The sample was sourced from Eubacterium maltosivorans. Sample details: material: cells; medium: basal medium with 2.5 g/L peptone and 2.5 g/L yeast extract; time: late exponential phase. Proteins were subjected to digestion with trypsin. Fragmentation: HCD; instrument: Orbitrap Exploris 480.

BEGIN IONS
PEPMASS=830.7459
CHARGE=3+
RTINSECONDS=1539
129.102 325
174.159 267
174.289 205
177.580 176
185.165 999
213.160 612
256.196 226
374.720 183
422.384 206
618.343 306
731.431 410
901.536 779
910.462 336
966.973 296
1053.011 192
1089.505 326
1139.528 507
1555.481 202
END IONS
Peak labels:
* 185.165 = a2
* 901.536 = y8
* 213.160 = b2
* 1139.528 = y21^2
* 731.431 = y6
* 129.102 = y1-H2O
* 618.343 = y5
* 966.973 = y18^2
First choice: VLTDENSTNTGDNEVGIIDDLKK
Conf.: tentative
Not ruled out: none
Observed mass: 2489.216 Da